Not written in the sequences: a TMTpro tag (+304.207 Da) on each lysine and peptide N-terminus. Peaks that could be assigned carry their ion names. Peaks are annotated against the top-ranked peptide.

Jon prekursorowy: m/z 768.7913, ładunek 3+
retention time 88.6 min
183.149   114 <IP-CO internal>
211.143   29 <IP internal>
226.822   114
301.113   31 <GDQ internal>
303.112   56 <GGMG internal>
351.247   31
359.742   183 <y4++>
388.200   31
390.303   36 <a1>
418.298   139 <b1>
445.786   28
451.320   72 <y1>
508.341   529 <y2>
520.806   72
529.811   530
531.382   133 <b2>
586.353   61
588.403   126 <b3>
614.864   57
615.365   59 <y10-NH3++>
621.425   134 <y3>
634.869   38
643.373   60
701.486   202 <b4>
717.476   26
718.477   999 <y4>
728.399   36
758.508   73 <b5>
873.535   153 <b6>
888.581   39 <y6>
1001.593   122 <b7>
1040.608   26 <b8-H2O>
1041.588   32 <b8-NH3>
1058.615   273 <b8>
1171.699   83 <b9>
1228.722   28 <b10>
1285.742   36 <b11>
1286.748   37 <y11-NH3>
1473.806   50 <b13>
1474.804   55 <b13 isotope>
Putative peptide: ILGLGDQGIGGMGIPIGK
Est. probability: 0.99
PTMs: only the fixed ones
Molecular formula: C91[13C]14H180N22[15N]4O28S
Monoisotopic mass: 2303.3532 Da
Precursor error: -0.5 ppm
Explained intensity: 78%
Cleavages seen: 17 of 17
Protein match: NAD-dependent malic enzyme (maeA, Q6MJE4)
Position in protein: 158-175

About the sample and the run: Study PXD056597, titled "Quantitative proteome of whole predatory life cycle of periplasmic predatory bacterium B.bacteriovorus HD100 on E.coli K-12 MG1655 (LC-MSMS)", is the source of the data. The sample is from Bdellovibrio bacteriovorus HD100. The sample: strain: HD100 and K-12 MG1655; material: cell pellet; genotype: wild type; medium: Ca/HEPES buffer. Enzyme used for proteolysis: trypsin. MS/MS acquired on Orbitrap Fusion Lumos.